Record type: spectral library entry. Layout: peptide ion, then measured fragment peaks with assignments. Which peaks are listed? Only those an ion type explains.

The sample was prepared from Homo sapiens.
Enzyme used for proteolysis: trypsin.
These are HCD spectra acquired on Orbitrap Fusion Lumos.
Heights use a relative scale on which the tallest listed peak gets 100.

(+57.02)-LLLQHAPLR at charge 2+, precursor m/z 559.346
* 110.072 -> 8 <immonium H>
* 143.119 -> 83 <a1>
* 158.094 -> 3 <y1-NH3>
* 169.100 -> 2 <internal-AP>
* 175.120 -> 20 <y1>
* 256.203 -> 100 <a2>
* 284.198 -> 43 <b2>
* 297.183 -> 5 <y5²⁺>
* 352.700 -> 8 <y6-NH3²⁺>
* 361.209 -> 4 <y6²⁺>
* 368.231 -> 5 <y3-NH3>
* 379.211 -> 4 <internal-LQH>
* 385.258 -> 24 <y3>
* 397.281 -> 9 <b3>
* 417.755 -> 11 <y7²⁺>
* 439.270 -> 3 <y4-NH3>
* 450.247 -> 4 <internal-LQHA>
* 456.295 -> 28 <y4>
* 474.293 -> 8 <y8²⁺>
* 593.356 -> 41 <y5>
* 662.403 -> 3 <b5>
* 704.392 -> 5 <y6-NH3>
* 721.414 -> 36 <y6>
* 817.482 -> 4 <y7-NH3>
* 834.499 -> 82 <y7>
* 947.589 -> 23 <y8>
Match confidence: good

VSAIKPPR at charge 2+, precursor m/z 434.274
* 112.087 -> 5 <immonium R-NH3>
* 131.082 -> 4 <internal-SA-CO>
* 157.110 -> 2 <y1-H2O>
* 157.135 -> 10 <internal-AI-CO>
* 158.093 -> 4 <y1-NH3>
* 159.076 -> 4 <internal-SA>
* 159.114 -> 14 <a2>
* 169.098 -> 17 <b2-H2O>
* 175.120 -> 52 <y1>
* 185.128 -> 2 <internal-AI>
* 187.109 -> 13 <b2>
* 195.113 -> 6 <internal-PP>
* 226.157 -> 3 <internal-KP>
* 240.136 -> 38 <b3-H2O>
* 240.650 -> 4 <y4-NH3²⁺>
* 242.188 -> 7 <internal-IK>
* 249.165 -> 11 <y4²⁺>
* 258.146 -> 15 <b3>
* 272.171 -> 5 <y2>
* 305.708 -> 7 <y5²⁺>
* 341.226 -> 20 <y6²⁺>
* 351.215 -> 5 <y3-H2O>
* 352.200 -> 13 <y3-NH3>
* 369.227 -> 100 <y3>
* 375.738 -> 4 <y7-H2O²⁺>
* 384.742 -> 56 <y7²⁺>
* 425.272 -> 5 <parent-H2O²⁺>
* 480.296 -> 3 <y4-NH3>
* 497.322 -> 64 <y4>
* 610.407 -> 26 <y5>
* 681.445 -> 33 <y6>
* 768.477 -> 26 <y7>
Match confidence: firm

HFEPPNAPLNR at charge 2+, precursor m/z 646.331
* 110.072 -> 44 <immonium H>
* 112.087 -> 2 <immonium R-NH3>
* 120.081 -> 3 <immonium F>
* 158.094 -> 3 <y1-NH3>
* 169.098 -> 4 <internal-AP>
* 175.120 -> 17 <y1>
* 257.141 -> 35 <a2>
* 285.136 -> 51 <b2>
* 380.196 -> 3 <internal-PPNA>
* 391.222 -> 5 <y7²⁺>
* 396.169 -> 64 <b3-H2O>
* 414.178 -> 16 <b3>
* 439.747 -> 17 <y8²⁺>
* 482.276 -> 3 <y4-NH3>
* 499.301 -> 7 <y4>
* 637.815 -> 3 <parent-NH3²⁺>
* 667.353 -> 3 <y6-NH3>
* 684.382 -> 3 <y6>
* 861.463 -> 8 <y8-NH3>
* 878.488 -> 100 <y8>
* 989.519 -> 6 <y9-H2O>
* 990.520 -> 6 <y9-H2O iso1>
* 1007.530 -> 28 <y9>
* 1154.609 -> 15 <y10>
Match confidence: firm